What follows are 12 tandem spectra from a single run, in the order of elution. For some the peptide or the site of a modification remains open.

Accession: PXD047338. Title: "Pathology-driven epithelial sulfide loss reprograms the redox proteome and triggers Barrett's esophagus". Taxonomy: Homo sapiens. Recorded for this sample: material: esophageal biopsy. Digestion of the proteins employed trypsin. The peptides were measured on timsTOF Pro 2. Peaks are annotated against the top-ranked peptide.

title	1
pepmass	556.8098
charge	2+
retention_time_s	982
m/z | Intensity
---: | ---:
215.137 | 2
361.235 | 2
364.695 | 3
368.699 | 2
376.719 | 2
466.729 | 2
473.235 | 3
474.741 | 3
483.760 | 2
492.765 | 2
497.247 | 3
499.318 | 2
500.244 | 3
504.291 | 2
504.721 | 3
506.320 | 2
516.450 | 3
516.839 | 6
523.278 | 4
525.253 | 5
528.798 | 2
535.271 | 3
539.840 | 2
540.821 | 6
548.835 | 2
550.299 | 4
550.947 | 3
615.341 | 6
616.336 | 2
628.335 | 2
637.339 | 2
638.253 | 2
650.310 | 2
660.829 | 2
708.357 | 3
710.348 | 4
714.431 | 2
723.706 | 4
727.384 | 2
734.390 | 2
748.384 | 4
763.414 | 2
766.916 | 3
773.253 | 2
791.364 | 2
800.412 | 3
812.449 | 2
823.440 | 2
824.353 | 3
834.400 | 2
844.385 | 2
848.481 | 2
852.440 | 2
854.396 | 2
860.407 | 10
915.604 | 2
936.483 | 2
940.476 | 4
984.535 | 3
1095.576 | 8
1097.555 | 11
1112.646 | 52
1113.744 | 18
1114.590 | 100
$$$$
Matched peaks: none made
First choice: no reliable match

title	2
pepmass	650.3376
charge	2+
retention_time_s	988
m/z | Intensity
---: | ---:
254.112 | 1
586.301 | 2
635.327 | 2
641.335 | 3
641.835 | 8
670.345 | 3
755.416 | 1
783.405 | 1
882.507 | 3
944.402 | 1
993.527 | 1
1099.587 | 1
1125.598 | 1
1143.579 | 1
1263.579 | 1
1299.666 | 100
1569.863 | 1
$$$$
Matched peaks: 1099.59 [y9] | 670.35 [y5-NH3] | 882.51 [y7-NH3] | 254.11 [b3-H2O] | 641.34 [p-H2O++] | 641.84 [p-NH3++]
First choice: EAAEVLQNNRR 60%

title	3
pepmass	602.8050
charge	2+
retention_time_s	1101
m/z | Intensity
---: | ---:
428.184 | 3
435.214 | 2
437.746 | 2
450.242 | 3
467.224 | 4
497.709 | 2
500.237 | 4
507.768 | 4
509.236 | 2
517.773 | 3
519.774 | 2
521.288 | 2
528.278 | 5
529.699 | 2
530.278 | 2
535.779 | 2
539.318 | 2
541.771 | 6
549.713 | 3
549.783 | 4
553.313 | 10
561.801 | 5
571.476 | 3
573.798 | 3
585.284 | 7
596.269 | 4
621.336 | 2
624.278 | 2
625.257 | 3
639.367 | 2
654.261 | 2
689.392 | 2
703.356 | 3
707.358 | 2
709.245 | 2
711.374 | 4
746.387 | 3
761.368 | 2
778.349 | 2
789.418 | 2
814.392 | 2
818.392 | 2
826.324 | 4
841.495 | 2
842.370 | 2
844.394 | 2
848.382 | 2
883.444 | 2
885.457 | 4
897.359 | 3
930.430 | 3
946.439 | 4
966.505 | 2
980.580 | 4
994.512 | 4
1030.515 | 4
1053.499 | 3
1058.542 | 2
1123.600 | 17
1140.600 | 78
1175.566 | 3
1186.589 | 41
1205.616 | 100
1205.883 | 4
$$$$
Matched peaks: 450.24 [y3] | 521.29 [y4] | 707.36 [y6] | 1030.52 [b10] | 818.39 [y7-NH3] | 946.44 [y8-NH3] | 1058.54 [y9-H2O]
First choice: GALQQGEAFQR 45%; GGRGGGRGGGGGFR 10%
More than one peptide fits the precursor and some of the fragments.

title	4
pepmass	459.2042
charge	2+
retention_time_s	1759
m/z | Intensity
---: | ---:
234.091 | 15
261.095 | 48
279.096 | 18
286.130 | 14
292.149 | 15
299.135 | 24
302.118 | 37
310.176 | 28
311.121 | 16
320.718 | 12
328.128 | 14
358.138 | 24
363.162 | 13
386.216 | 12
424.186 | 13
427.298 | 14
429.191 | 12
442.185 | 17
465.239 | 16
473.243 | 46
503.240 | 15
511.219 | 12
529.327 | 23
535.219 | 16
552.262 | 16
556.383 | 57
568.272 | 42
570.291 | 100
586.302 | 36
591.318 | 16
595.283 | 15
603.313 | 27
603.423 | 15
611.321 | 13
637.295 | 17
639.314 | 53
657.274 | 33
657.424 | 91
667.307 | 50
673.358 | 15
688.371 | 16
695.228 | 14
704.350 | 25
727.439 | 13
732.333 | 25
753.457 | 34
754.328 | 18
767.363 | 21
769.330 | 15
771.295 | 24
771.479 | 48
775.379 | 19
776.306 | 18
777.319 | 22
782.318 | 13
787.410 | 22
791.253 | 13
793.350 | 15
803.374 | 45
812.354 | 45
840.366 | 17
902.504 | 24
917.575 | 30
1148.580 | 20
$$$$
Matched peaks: none made
First choice: not identified

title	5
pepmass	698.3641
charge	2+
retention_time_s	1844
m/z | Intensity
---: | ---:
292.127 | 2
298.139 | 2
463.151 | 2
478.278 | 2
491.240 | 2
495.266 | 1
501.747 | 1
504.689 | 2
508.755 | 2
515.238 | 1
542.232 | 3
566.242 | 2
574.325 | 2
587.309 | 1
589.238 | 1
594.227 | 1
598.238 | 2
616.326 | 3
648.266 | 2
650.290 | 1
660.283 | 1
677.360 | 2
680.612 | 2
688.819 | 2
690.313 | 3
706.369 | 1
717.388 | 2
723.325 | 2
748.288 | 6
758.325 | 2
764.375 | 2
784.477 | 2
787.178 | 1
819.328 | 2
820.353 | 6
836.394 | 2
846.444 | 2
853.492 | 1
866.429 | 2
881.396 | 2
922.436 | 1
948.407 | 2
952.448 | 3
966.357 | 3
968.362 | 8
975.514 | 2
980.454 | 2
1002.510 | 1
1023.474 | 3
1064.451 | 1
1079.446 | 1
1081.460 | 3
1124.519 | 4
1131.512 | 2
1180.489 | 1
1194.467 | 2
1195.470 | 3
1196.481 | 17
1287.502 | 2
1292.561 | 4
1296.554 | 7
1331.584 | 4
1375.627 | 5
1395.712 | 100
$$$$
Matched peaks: none made
First choice: none found

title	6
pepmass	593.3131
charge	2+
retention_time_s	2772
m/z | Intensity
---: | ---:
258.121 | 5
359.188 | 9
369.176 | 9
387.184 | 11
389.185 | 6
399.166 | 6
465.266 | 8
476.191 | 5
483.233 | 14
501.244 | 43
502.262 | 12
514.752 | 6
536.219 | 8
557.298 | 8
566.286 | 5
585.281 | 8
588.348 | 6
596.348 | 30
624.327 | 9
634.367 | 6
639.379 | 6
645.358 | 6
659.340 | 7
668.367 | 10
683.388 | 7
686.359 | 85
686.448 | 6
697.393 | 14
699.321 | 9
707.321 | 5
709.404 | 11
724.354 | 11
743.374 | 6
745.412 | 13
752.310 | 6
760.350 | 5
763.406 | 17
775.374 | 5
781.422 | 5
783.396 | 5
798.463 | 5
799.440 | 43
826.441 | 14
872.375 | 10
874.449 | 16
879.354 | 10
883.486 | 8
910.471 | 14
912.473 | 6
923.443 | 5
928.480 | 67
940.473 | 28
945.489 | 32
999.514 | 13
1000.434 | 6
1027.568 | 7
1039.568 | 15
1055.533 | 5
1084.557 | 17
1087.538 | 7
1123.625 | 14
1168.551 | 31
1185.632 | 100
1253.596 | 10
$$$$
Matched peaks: none made
First choice: unidentified

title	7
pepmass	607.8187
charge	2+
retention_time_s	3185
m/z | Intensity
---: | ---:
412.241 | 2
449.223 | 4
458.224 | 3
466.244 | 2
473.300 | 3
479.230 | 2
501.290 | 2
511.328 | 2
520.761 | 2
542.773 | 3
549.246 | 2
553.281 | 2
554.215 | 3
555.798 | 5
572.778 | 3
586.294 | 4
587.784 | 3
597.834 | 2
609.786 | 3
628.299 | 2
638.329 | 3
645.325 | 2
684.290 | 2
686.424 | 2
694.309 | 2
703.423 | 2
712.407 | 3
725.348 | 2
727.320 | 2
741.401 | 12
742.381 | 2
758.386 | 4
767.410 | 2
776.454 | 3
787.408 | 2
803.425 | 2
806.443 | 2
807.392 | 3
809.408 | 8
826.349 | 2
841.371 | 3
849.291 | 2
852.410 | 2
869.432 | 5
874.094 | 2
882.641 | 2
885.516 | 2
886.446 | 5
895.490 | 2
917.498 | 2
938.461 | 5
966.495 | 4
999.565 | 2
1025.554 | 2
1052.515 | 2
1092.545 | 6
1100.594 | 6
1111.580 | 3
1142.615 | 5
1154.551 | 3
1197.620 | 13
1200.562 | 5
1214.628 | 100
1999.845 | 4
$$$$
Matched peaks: none made
First choice: no peptide assigned

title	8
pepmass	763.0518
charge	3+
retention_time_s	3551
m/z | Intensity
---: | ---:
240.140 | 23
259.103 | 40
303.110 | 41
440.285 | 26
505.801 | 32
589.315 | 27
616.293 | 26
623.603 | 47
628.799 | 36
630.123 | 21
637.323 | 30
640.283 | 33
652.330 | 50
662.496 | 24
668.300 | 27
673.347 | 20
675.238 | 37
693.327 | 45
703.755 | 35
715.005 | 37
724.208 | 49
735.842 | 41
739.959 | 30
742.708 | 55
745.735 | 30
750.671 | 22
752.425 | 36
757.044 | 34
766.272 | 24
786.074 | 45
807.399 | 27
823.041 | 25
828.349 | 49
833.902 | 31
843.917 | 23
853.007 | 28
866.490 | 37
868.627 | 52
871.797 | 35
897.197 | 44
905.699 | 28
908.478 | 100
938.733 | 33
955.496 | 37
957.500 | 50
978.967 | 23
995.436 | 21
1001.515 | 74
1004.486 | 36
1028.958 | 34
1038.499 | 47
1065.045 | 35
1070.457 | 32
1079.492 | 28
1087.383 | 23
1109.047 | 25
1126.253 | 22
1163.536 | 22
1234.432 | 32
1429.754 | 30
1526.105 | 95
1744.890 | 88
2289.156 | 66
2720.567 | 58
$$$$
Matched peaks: none made
First choice: unassigned

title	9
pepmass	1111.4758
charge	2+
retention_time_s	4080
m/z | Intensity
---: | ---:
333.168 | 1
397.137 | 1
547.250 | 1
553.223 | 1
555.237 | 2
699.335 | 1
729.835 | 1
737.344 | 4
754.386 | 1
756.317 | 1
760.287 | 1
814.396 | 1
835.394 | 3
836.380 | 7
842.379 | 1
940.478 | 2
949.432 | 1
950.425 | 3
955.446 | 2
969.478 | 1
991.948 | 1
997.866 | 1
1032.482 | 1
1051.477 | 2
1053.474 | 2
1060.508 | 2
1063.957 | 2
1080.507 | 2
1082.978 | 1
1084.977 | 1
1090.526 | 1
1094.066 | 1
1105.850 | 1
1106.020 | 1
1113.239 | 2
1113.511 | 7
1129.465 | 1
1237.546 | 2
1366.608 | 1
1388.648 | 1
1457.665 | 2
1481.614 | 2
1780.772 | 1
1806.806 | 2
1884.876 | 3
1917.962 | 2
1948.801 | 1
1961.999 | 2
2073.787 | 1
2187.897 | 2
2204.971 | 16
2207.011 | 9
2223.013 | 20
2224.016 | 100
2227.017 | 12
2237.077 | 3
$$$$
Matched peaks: none made
First choice: no confident match

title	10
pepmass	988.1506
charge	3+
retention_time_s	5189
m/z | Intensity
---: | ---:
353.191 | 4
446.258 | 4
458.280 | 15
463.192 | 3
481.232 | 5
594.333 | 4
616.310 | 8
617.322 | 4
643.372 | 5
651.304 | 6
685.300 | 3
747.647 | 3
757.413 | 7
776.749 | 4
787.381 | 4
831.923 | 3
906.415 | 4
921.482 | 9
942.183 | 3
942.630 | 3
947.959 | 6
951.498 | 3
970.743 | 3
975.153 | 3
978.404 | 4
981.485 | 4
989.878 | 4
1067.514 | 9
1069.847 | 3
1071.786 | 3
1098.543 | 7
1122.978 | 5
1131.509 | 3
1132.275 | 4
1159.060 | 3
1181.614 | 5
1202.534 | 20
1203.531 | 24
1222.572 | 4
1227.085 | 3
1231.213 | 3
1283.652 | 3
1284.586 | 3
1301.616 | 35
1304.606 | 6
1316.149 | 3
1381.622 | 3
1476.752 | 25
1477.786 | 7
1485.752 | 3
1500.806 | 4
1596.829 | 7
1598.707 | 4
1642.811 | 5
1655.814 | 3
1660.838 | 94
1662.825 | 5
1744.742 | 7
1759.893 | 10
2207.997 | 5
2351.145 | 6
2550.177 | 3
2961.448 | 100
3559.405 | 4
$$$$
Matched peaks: none made
First choice: no peptide assigned
A peptide near this m/z would explain some peaks: M[+15.9949]GQLGLGNQTDAVPSPAQIM[+15.9949]YNGQPITK [z=3] - 616.31 [b6] | 787.38 [b8] | 1067.51 [y9] | 1131.51 [b11] | 1301.62 [b13] | 1476.75 [y13] | 1660.84 [y15]

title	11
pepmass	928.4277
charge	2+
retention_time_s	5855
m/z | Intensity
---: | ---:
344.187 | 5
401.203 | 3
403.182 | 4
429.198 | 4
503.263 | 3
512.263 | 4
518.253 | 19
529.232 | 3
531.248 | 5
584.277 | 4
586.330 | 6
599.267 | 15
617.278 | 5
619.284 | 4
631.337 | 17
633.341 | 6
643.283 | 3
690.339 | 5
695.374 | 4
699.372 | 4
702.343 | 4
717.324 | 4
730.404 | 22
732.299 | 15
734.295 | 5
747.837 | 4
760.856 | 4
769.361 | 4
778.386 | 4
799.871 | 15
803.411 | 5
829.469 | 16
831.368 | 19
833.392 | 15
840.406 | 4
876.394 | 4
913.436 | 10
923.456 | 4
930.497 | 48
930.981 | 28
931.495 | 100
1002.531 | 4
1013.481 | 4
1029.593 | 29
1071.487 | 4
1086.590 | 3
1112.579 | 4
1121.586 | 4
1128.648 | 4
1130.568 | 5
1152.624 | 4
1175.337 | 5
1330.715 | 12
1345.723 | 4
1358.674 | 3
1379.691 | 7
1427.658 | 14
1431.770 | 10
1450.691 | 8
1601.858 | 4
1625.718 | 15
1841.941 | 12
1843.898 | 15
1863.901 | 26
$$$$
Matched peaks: none made
First choice: unknown

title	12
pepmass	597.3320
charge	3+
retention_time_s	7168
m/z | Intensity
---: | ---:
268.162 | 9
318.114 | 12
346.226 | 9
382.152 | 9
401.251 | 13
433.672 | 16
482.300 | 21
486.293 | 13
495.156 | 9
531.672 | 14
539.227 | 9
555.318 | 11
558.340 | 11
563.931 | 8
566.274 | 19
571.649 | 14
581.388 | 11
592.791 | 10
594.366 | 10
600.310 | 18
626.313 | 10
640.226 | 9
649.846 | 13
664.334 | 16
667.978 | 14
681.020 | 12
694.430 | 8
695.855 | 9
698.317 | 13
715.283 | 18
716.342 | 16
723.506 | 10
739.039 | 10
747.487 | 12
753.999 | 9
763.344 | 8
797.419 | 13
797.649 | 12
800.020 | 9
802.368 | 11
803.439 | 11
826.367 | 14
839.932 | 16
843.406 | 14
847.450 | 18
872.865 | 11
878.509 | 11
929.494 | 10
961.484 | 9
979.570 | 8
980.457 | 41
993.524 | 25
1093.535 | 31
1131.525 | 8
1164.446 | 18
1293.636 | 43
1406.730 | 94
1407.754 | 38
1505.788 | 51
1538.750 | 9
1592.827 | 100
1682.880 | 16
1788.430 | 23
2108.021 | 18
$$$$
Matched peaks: none made
First choice: RLNLDIILSLFLNDM 30%